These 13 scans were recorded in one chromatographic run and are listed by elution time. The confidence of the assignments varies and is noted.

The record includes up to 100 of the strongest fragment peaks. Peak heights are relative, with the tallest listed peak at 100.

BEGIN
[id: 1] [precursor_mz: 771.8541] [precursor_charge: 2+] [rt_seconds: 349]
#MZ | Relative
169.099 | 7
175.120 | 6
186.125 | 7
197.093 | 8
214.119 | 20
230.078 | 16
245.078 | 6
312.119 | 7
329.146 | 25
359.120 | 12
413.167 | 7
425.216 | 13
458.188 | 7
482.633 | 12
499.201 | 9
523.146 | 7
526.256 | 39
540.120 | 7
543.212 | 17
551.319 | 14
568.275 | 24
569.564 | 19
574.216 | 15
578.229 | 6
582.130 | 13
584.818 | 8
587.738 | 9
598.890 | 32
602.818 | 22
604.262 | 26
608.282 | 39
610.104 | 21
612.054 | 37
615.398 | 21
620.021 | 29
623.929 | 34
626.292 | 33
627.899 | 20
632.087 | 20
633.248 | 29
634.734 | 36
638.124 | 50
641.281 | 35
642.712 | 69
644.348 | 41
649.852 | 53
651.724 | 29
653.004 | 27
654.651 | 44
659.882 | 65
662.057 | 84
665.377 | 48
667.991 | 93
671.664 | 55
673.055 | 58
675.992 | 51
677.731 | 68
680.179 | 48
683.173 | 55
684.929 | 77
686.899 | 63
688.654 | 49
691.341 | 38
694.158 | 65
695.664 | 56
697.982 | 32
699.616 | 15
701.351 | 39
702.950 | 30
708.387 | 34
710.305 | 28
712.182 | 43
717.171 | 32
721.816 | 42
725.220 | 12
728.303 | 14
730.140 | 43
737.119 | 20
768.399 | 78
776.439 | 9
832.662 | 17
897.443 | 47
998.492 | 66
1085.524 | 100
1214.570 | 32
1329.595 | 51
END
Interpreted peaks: y1 175.120 | y3 425.216 | y6 768.399 | y7 897.443 | y8 998.492 | y9 1085.524 | y10 1214.570 | y11 1329.595 | b2 214.119 | b3 329.146 | b4 458.188 | b2-NH3 197.093 | b3-NH3 312.119 | a2 186.125
Peptide call: VNDESTEGK[Carbamidomethyl]TSYR
Conf.: 70%

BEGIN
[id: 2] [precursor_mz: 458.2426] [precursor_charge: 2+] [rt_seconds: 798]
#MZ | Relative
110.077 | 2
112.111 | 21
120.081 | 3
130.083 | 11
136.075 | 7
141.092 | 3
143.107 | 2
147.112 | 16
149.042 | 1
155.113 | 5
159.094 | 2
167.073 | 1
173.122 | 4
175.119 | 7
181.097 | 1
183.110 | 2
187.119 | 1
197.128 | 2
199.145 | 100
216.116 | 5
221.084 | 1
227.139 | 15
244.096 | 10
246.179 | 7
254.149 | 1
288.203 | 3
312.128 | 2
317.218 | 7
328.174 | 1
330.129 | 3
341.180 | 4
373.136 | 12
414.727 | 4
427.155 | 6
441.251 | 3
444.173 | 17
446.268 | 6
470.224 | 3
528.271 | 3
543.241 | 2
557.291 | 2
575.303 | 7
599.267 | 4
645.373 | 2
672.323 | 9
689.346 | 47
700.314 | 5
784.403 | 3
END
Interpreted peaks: y1 147.112 | y2 246.179 | y3 317.218 | y5 575.303 | y6 689.346 | b2 227.139 | b3 341.180 | b4 470.224 | b5 599.267 | y5-H2O 557.291 | y6-NH3 672.323 | a2 199.145 | EEA internal 330.129 | NEE internal 373.136 | NEEA internal 444.173
Peptide call: [Delta:H(2)C(2)]-SLNEEAVK
Conf.: 70%

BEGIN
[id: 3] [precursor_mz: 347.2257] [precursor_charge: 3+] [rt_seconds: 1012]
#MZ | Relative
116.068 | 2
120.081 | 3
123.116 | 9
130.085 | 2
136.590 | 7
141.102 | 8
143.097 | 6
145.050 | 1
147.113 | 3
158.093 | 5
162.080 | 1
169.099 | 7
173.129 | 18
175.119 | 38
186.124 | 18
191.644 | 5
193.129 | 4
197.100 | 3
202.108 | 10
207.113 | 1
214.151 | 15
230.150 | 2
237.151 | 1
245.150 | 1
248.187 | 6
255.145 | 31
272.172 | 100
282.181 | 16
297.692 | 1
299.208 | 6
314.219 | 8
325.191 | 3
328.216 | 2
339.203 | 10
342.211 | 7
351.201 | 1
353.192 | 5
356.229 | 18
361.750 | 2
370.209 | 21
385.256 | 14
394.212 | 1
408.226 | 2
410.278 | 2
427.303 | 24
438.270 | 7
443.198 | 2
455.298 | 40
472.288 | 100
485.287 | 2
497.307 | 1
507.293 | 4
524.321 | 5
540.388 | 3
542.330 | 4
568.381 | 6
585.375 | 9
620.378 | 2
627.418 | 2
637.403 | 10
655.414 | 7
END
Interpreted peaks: y1 175.119 | y2 272.172 | y2++ 136.590 | y3 385.256 | y3++ 193.129 | y4 472.288 | y5 585.375 | b2 299.208 | b3 356.229 | b4 455.298 | b5 568.381 | b6 655.414 | y1-NH3 158.093 | y2-NH3 255.145 | b2-NH3 282.181 | b2-H2O++ 141.102 | b3-NH3 339.203 | b4-NH3 438.270 | b6-H2O 637.403 | a4 427.303 | a5 540.388 | a6 627.418 | KG internal 186.124
Peptide call: [Carbamidomethyl]-IKGVISIPR
Conf.: 50%
Other possibilities: IK[Carbamidomethyl]GVISIPR - 25%
These differ only in where the modification sits.

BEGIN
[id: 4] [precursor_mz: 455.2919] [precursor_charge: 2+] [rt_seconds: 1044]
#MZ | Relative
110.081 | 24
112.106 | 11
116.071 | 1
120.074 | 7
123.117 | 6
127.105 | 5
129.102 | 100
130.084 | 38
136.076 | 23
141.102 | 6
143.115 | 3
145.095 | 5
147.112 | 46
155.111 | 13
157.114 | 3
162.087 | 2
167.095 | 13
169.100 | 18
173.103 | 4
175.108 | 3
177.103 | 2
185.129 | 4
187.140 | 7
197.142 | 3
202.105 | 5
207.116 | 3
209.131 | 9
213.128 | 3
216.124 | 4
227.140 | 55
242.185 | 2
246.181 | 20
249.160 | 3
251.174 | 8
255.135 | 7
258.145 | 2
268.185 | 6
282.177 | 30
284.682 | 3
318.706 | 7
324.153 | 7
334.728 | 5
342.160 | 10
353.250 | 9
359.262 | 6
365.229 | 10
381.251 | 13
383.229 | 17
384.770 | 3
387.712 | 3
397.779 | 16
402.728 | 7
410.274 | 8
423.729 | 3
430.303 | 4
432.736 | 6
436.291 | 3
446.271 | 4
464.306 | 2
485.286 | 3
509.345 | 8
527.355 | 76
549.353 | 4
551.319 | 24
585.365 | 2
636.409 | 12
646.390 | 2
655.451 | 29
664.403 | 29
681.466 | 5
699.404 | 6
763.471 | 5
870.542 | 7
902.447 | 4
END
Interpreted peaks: y1 147.112 | y2 246.181 | y3 359.262 | y4 430.303 | y5 527.355 | y6 655.451 | y7++ 384.770 | b2 255.135 | b3 383.229 | b5 551.319 | b6 664.403 | b7 763.471 | y1-H2O 129.102 | y1-NH3 130.084 | b6-H2O 646.390 | a2 227.140 | a6 636.409 | AI internal 185.129 | LK internal 242.185 | PAIV internal 381.251 | LKPA internal 410.274
Peptide call: [Delta:H(2)C(2)]-DLKPAIVK
Conf.: 85%
Modifications: an acetaldehyde adduct on the N-terminus | Explained intensity: 58% | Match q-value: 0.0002 | Stretches of unproven order: none

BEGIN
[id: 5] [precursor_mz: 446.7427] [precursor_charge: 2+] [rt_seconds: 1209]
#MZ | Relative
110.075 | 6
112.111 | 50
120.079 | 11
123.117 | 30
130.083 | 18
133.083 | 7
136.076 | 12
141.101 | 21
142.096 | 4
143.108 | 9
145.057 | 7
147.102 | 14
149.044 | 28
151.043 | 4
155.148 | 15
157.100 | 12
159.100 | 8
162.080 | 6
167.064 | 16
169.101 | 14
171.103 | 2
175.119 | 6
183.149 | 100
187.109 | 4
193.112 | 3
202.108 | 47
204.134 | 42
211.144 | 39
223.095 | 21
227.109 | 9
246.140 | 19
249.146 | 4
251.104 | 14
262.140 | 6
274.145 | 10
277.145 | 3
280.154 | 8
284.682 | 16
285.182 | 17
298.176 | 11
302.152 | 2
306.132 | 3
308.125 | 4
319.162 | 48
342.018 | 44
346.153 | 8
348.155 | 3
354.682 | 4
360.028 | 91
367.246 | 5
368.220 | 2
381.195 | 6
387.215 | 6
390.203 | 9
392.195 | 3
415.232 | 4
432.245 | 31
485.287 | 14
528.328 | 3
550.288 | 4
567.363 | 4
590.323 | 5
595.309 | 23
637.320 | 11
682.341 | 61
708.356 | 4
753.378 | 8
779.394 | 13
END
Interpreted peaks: y1 204.134 | y2 319.162 | y3 432.245 | y4 595.309 | y5 682.341 | y6 779.394 | y6++ 390.203 | b2 211.144 | b3 298.176 | y1-NH3 187.109 | y6-H2O++ 381.195 | a2 183.149 | PSY internal 348.155 | immonium Y 136.076
Peptide call: LPSYLDK[Carbamidomethyl]
Conf.: 65%

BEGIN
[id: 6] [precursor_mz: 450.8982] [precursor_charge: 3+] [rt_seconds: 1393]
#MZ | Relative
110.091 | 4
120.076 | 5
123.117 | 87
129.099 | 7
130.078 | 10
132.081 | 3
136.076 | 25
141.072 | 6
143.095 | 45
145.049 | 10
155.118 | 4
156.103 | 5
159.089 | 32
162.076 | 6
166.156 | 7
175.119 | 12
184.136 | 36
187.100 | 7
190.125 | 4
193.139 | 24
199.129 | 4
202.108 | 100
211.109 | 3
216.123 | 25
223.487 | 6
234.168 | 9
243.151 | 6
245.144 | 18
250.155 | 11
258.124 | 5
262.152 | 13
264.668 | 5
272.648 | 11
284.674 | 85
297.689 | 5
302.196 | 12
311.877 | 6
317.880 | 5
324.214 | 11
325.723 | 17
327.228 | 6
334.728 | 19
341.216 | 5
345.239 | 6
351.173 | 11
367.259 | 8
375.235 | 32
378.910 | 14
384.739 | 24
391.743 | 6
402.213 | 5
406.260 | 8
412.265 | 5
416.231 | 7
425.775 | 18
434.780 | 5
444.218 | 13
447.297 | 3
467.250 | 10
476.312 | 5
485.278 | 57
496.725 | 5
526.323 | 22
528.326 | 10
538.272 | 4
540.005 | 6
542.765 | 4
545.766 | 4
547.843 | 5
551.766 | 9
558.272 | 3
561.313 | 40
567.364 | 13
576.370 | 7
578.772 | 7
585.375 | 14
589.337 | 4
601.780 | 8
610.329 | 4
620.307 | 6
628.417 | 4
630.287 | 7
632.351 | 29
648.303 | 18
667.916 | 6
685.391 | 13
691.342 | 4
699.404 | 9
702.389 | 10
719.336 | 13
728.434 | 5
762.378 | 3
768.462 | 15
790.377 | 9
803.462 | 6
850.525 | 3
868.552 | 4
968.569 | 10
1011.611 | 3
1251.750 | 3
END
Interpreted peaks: y1 175.119 | y2 262.152 | y3 375.235 | y4 561.313 | y5 632.351 | b1 155.118 | b6 648.303 | b7 719.336 | b8 790.377 | y4-NH3++ 272.648 | y6-H2O 685.391 | b6-H2O 630.287 | a6 620.307 | a7 691.342 | a8 762.378 | immonium Y 136.076 | immonium W 159.089
Peptide call: [Delta:H(2)C(2)]-KADGSYAAWLSR
Conf.: 55%

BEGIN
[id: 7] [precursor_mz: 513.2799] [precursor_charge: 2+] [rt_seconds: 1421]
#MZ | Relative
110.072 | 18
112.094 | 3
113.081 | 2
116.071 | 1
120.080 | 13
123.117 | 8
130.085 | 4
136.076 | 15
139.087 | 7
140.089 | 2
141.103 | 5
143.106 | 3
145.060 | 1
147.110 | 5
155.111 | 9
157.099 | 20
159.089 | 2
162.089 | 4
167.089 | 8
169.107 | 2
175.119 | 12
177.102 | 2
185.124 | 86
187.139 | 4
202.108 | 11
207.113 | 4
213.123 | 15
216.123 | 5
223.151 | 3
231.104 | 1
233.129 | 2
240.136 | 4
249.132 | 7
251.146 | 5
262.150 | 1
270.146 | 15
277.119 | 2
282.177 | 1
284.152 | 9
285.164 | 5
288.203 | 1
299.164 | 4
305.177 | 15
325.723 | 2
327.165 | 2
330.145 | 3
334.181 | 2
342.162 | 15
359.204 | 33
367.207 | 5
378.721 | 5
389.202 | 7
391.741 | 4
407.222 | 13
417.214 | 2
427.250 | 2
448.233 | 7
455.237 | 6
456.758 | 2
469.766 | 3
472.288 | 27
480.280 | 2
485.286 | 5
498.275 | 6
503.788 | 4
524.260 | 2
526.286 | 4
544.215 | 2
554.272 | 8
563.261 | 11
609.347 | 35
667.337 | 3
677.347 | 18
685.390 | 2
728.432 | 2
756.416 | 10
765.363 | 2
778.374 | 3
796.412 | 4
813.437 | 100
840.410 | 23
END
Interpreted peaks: y1 175.119 | y2 262.150 | y3 359.204 | y4 472.288 | y5 609.347 | y5++ 305.177 | y6 756.416 | y7 813.437 | y7++ 407.222 | y8++ 456.758 | b2 213.123 | b3 270.146 | b4 417.214 | b5 554.272 | b6++ 334.181 | y7-NH3 796.412 | VG internal 157.099 | GFHL internal 455.237 | immonium H 110.072 | immonium F 120.080
Peptide call: [Delta:H(2)C(2)]-SVGFHLPSR
Conf.: 70%

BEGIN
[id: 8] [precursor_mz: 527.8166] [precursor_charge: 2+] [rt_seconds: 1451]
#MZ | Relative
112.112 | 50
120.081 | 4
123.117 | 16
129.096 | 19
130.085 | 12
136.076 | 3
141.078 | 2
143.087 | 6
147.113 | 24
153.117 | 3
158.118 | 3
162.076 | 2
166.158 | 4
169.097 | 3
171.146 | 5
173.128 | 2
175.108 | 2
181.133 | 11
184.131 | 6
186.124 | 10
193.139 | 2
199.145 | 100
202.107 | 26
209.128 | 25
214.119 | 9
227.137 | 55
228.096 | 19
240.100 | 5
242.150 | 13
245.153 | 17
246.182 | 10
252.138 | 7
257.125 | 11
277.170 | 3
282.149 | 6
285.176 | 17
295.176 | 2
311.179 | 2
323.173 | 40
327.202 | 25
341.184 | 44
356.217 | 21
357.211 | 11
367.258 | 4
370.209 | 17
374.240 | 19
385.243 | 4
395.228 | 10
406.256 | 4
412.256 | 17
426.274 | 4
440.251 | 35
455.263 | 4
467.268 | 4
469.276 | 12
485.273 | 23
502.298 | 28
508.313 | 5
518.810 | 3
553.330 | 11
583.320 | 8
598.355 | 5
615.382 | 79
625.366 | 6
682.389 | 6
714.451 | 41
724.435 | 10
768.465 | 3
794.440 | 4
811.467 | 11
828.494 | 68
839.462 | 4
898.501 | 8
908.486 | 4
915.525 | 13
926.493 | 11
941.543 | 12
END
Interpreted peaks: y1 147.113 | y2 246.182 | y3 374.240 | y4 502.298 | y5 615.382 | y6 714.451 | y7 828.494 | y8 915.525 | b2 227.137 | b3 341.184 | b4 440.251 | b5 553.330 | y1-NH3 130.085 | y3-NH3 357.211 | y4-NH3 485.273 | y5-NH3 598.355 | y7-NH3 811.467 | y8-NH3 898.501 | b2-H2O 209.128 | b3-H2O 323.173 | a1 112.112 | a2 199.145 | a4 412.256 | precursor-H2O++ 518.810 | NV-CO internal 186.124 | NV internal 214.119 | LQ internal 242.150 | QQ internal 257.125 | NVL internal 327.202 | LQQ internal 370.209 | NVLQ internal 455.263 | VLQQ internal 469.276
Peptide call: [Delta:H(2)C(2)]-LSNVLQQVK
Conf.: 90%
Modifications: an acetaldehyde adduct on the N-terminus | Explained intensity: 72% | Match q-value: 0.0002 | Protein: Apolipoprotein B-100 (APOB, P04114) | Location: 2377-2385 | Protein's organism: Homo sapiens | Stretches of unproven order: none

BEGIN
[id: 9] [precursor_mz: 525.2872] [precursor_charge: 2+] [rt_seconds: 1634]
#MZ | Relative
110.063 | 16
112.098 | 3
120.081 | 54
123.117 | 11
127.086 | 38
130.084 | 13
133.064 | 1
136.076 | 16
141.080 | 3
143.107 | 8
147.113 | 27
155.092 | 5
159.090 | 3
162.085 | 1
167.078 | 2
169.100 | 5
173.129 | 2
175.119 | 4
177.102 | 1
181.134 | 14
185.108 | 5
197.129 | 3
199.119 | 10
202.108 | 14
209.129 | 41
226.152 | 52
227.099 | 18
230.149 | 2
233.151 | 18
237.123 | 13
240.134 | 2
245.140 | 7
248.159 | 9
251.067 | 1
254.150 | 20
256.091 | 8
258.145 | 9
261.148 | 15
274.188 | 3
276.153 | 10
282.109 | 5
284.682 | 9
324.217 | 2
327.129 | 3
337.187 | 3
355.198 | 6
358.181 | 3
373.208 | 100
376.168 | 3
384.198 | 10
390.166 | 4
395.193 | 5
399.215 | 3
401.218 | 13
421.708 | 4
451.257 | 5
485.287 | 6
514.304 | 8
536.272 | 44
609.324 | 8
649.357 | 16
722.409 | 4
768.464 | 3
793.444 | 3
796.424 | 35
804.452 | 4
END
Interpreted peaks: y1 147.113 | y2 276.153 | y3 373.208 | y4 536.272 | y5 649.357 | y6 796.424 | b2 254.150 | b3 401.218 | b4 514.304 | y2-H2O 258.145 | y3-H2O 355.198 | b2-NH3 237.123 | a1 127.086 | a2 226.152 | YPE internal 390.166 | immonium F 120.081 | immonium Y 136.076
Peptide call: [Delta:H(2)C(2)]-QVFLYPEK
Conf.: 85%
Modifications: an acetaldehyde adduct on the N-terminus | Explained intensity: 58% | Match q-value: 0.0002 | Protein: Apolipoprotein B-100 (APOB, P04114) | Location: 140-147 | Protein's organism: Homo sapiens | Stretches of unproven order: Q1-V2

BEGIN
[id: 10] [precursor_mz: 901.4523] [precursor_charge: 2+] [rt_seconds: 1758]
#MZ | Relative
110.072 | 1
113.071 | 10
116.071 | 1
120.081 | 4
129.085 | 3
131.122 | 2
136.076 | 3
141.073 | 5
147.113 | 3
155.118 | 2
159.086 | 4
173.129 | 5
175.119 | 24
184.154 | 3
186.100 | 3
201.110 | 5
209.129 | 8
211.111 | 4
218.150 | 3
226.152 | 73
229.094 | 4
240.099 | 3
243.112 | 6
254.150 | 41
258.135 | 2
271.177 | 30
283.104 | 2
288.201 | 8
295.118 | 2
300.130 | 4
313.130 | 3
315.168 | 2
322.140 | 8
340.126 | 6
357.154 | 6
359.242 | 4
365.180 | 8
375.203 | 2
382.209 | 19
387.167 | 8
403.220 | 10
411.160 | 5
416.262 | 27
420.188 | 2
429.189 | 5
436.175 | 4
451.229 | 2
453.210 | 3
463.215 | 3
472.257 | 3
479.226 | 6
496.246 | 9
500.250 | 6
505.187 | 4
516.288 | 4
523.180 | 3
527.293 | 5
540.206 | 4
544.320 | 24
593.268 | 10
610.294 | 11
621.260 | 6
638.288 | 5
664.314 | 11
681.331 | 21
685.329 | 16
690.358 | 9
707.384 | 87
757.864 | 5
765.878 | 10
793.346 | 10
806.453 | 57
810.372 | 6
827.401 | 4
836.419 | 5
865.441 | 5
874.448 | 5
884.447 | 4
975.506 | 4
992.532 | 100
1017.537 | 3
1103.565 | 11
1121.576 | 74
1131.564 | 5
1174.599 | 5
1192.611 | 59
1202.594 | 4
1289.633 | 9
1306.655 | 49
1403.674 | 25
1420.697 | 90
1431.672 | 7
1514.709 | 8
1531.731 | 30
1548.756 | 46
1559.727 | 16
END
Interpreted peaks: y1 175.119 | y2 288.201 | y3 359.242 | y4 416.262 | y5 544.320 | y6 707.384 | y7 806.453 | y8 992.532 | y9 1121.576 | y10 1192.611 | y11 1306.655 | y12 1420.697 | y13 1548.756 | b2 254.150 | b3 382.209 | b5 610.294 | b6 681.331 | b7 810.372 | b13 1514.709 | y2-NH3 271.177 | y5-NH3 527.293 | y6-NH3 690.358 | y8-NH3 975.506 | y9-H2O 1103.565 | y10-H2O 1174.599 | y11-NH3 1289.633 | y12-NH3 1403.674 | y13-NH3 1531.731 | y13-H2O++ 765.878 | b3-NH3 365.180 | b4-NH3 479.226 | b5-NH3 593.268 | b7-NH3 793.346 | a1 113.071 | a2 226.152 | NN internal 229.094 | NNA internal 300.130 | QNN internal 357.154 | AEW internal 387.167 | YQGA internal 420.188 | immonium Y 136.076
Peptide call: [Delta:H(2)C(2)]-NLQNNAEWVYQGAIR
Conf.: 75%

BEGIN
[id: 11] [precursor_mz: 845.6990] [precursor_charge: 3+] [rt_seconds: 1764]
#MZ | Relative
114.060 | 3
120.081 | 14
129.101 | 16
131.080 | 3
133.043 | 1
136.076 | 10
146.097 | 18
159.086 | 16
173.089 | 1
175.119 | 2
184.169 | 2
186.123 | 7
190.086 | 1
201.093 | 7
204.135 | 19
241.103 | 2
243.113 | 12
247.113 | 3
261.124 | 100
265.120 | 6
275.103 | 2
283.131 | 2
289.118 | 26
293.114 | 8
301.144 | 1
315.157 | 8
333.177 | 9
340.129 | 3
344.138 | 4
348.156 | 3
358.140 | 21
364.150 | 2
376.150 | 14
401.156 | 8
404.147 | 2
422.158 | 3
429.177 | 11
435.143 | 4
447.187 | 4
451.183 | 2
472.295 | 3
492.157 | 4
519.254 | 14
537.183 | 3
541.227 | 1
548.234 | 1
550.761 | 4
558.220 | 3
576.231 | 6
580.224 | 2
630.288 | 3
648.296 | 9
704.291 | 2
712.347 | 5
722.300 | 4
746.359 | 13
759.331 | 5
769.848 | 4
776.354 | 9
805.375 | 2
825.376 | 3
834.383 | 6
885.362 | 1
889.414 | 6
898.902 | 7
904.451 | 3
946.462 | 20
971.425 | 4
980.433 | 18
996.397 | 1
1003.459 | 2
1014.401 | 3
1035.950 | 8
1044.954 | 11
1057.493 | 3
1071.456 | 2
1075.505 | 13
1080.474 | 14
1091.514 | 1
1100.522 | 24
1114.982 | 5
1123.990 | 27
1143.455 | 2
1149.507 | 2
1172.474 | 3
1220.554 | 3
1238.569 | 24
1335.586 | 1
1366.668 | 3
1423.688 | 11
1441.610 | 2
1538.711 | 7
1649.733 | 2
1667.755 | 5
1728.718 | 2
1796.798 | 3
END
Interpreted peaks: y2 204.135 | y3 333.177 | y4 519.254 | y5 648.296 | y6 776.354 | y8 946.462 | y9 1075.505 | y10 1238.569 | y11 1366.668 | y12 1423.688 | y12++ 712.347 | y13 1538.711 | y14 1667.755 | y14++ 834.383 | y15 1796.798 | y15++ 898.902 | y16++ 980.433 | y17++ 1044.954 | y18++ 1080.474 | y19++ 1123.990 | b2 289.118 | b3 376.150 | b4 447.187 | b5 576.231 | y1-H2O 129.101 | y2-H2O 186.123 | y5-H2O 630.288 | y6-NH3 759.331 | y9-H2O 1057.493 | y10-H2O 1220.554 | y14-H2O 1649.733 | y14-H2O++ 825.376 | y16-H2O++ 971.425 | y17-H2O++ 1035.950 | y19-H2O++ 1114.982 | b3-H2O 358.140 | b4-H2O 429.177 | b5-H2O 558.220 | a2 261.124 | a3 348.156 | a5 548.234 | EY-CO internal 265.120 | EY-H2O internal 275.103 | EY internal 293.114 | AEY internal 364.150 | EYE-H2O internal 404.147 | EYE internal 422.158 | SAEY internal 451.183 | YEED internal 537.183 | immonium F 120.081 | immonium Y 136.076
Peptide call: [Delta:H(2)C(2)]-DFSAEYEEDGKYEGLQEWEGK
Conf.: 75%

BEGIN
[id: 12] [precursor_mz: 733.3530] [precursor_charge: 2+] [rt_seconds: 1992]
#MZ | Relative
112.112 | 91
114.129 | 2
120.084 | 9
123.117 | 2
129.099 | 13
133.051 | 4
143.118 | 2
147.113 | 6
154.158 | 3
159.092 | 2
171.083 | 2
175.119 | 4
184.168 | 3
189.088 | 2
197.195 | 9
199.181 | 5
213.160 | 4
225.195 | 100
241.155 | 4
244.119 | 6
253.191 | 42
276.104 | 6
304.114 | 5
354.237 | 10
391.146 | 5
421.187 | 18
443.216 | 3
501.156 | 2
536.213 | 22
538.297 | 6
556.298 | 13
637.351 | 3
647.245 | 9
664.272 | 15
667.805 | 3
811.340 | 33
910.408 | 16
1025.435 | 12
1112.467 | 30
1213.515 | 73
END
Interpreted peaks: y1 147.113 | y3 421.187 | y4 536.213 | y5 664.272 | y6 811.340 | y7 910.408 | y8 1025.435 | y9 1112.467 | y10 1213.515 | b2 253.191 | b3 354.237 | b5 556.298 | y5-NH3 647.245 | b6-H2O 637.351 | a1 112.112 | a2 225.195 | TS internal 189.088 | TSD internal 304.114
Peptide call: [Delta:H(2)C(2)]-ILTSDVFQDC[Carbamidomethyl]NK
Conf.: 85%
Modifications: an acetaldehyde adduct on the N-terminus and carbamidomethylation on C10 | Explained intensity: 83% | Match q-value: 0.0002 | Protein: von Willebrand factor (VWF, P04275) | Location: 1062-1073 | Protein's organism: Homo sapiens | Stretches of unproven order: I1-L2, C10-N11

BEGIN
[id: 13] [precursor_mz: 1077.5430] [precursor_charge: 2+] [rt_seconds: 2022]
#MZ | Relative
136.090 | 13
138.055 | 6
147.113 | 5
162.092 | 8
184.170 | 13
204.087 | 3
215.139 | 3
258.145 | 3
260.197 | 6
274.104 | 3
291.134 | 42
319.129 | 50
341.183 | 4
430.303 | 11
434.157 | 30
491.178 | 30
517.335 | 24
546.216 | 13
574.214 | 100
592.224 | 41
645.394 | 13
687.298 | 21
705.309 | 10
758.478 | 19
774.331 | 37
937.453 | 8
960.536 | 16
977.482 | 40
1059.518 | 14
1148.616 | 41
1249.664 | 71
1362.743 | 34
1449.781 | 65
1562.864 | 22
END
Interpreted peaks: y1 147.113 | y2 260.197 | y4 430.303 | y5 517.335 | y6 645.394 | y7 758.478 | y9 960.536 | y11 1148.616 | y12 1249.664 | y13 1362.743 | y14 1449.781 | y15 1562.864 | b2 319.129 | b3 434.157 | b4 491.178 | b5 592.224 | b6 705.309 | b5-H2O 574.214 | b6-H2O 687.298 | b7-H2O 774.331 | a1 162.092 | a2 291.134 | TL internal 215.139 | SGI internal 258.145 | DGT internal 274.104
Peptide call: [Delta:H(2)C(2)]-YEDGTLSLTSTSDLQSGIIK
Conf.: 90%
Modifications: an acetaldehyde adduct on the N-terminus | Explained intensity: 86% | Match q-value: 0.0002 | Protein: Apolipoprotein B-100 (APOB, P04114) | Location: 1537-1556 | Protein's organism: Homo sapiens | Stretches of unproven order: Y1-E2, S10-T11, S12-D13, G17-I18

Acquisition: Sampled organism(s): Homo sapiens. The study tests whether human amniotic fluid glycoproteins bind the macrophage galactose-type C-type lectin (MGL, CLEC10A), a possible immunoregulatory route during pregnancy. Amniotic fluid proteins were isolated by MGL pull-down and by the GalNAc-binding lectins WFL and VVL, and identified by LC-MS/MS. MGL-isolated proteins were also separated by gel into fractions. Conditions of this sample: material: amniotic fluid. The digest was prepared with trypsin. Analysis was carried out on Orbitrap Exploris 480.